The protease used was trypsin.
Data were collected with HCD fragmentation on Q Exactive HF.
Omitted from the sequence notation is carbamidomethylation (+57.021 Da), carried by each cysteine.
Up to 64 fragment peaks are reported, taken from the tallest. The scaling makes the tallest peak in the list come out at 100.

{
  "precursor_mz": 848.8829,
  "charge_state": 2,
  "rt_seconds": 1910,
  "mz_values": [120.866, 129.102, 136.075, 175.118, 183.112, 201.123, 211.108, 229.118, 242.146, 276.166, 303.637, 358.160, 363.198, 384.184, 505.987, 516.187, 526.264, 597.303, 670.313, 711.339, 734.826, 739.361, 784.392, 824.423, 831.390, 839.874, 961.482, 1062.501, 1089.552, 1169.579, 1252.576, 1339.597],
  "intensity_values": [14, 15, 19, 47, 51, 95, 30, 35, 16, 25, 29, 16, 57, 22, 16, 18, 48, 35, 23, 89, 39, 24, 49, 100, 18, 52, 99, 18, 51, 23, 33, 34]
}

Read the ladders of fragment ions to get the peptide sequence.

Charge 2+ and m/z 848.8829 put the neutral mass of the precursor at 1695.751 Da.

y ladder, read from the C-terminal end, beginning with water plus a proton (19.018):
y1 175.118: +156.100 = R
y2 276.166: +101.048 = T
y3 363.198: +87.032 = S
y4 526.264: +163.066 = Y
y5 597.303: +71.039 = A
y6 711.339: +114.036 = N
y7 824.423: +113.084 = L/I
y8 961.482: +137.059 = H
y(n) 1089.552: +128.070 = a mass that would fit Q, or A + G
y(n) 1252.576: +163.024 = M(+31.99)
y(n) 1339.597: +87.021 = S
Remaining mass between the last y ion and MH+: 357.16 = a gap (residues unknown)

b-ion ladder, read starting at the N-terminus, from a single proton (1.007):
b2 229.118: +228.111 = a mass that would fit D + L/I, or E + V, or M + P
b3 358.160: +129.042 = E

Reading, N- to C-terminus: <gap 228.111>ESM(diox)<gap 128.070>HLNAYSTR (unresolved stretches are given as masses). I and L are not distinguished.

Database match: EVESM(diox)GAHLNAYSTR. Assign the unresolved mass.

Gap 228.111 -> EV (228.111)
Gap 128.070 -> GA (128.059)
Peptide mass: 1695.752 Da (calculated).

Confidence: good
Peaks accounted for: [(175.118, "y_1"), (276.166, "y_2"), (363.198, "y_3"), (526.264, "y_4"), (597.303, "y_5"), (711.339, "y_6"), (824.423, "y_7"), (961.482, "y_8"), (1089.552, "y_10"), (1252.576, "y_11"), (1339.597, "y_12"), (670.313, "y_12(2+)"), (734.826, "y_13(2+)"), (229.118, "b_2"), (358.160, "b_3"), (211.108, "b_2-18"), (201.123, "a_2"), (839.874, "p-18(2+)"), (136.075, "Imm-Y")]